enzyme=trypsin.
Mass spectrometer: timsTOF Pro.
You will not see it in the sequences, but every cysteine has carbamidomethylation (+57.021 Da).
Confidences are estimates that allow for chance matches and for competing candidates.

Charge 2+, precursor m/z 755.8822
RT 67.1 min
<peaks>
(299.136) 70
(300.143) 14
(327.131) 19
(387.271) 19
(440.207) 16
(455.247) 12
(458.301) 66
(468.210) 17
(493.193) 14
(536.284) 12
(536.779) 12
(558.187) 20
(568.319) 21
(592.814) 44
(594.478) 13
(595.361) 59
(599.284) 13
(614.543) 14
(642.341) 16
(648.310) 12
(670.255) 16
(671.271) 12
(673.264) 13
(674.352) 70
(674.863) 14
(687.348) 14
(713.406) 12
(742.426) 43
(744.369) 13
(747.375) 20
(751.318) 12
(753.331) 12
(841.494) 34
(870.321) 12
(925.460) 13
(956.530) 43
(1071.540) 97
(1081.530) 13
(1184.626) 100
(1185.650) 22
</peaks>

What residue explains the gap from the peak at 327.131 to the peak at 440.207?
A residue mass of 113.084, that of leucine or isoleucine (L/I), matches the observed gap of 113.076.

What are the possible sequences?
1. YYIDDVFHALVR: 0.99

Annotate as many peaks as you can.
299.136	a(2)
327.131	b(2)
387.271	y(3)
440.207	b(3)
458.301	y(4)
536.284	y(9)++
592.814	y(10)++
595.361	y(5)
670.255	b(5)
674.352	y(11)++
742.426	y(6)
747.375	precursor-NH3++
751.318	b(6)-H2O
841.494	y(7)
956.530	y(8)
1071.540	y(9)
1184.626	y(10)

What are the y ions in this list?
y3, y4, y5, y6, y7, y8, y9, y10 and y11.

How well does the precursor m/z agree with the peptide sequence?
Against the calculated m/z of 755.8881, the error is -7.8 ppm.

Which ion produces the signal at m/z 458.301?
m/z 458.301 is due to y(4), that is, the last 4 residues (ALVR), charge 1+.

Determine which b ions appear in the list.
b2, b3 and b5.